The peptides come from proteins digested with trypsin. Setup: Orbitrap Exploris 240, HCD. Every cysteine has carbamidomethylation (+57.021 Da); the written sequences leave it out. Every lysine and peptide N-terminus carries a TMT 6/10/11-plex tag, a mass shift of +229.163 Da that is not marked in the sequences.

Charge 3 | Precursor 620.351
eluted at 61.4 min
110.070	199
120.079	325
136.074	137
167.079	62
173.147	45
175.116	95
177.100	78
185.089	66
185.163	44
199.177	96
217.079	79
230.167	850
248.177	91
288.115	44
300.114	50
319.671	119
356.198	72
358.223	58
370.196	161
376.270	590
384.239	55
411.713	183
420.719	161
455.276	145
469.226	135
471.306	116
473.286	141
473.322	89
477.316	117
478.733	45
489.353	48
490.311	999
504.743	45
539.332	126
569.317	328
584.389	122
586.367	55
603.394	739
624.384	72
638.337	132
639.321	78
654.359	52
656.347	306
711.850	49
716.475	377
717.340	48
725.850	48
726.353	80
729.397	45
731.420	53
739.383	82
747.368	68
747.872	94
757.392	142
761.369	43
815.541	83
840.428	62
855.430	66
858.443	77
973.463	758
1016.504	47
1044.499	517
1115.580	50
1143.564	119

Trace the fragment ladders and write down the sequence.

Precursor (3+) at m/z 620.351: neutral mass 1858.031 Da.

y ladder (C-terminus first), start = water + proton (19.018):
y1 376.270: +357.252 = K(+229.16)
y2 490.311: +114.041 = N
y3 603.394: +113.083 = L/I
y4 716.475: +113.081 = L/I
y5 815.541: +99.066 = V
Final y -> MH+: 1043.50 = unidentified residues

b-ion series, N-terminus onward, starting at 1.007 (a proton):
b2 384.239: +383.232 = a mass that would fit G + P, after taking off the terminal +229.16
b3 455.276: +71.037 = A
b4 569.317: +114.041 = N
b5 656.347: +87.030 = S
b6 757.392: +101.045 = T
b7 858.443: +101.051 = T
b8 973.463: +115.020 = D
b9 1044.499: +71.036 = A
b10 1143.564: +99.065 = V

So far the sequence reads [383.232]ANSTTDAVLLNK, with masses in place of the unread parts. Read L as L or I.

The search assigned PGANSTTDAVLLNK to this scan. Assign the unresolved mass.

383.232 Da is [+229.1629]-PG, whose residues add up to 383.237.
Peptide mass: 1858.057 Da (calculated).

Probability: 99%
Labelled peaks: 217.079 -> int(TD); 230.167 -> intact tag; 288.115 -> int(TDA); 376.270 -> y1; 384.239 -> b2; 455.276 -> b3; 473.286 -> y2-NH3; 490.311 -> y2; 569.317 -> b4; 586.367 -> y3-NH3; 603.394 -> y3; 638.337 -> b5-H2O; 639.321 -> b5-NH3; 656.347 -> b5; 716.475 -> y4; 729.397 -> y12-H2O 2+; 739.383 -> b6-H2O; 757.392 -> b6; 815.541 -> y5; 840.428 -> b7-H2O; 858.443 -> b7; 973.463 -> b8; 1016.504 -> a9; 1044.499 -> b9; 1115.580 -> a10; 1143.564 -> b10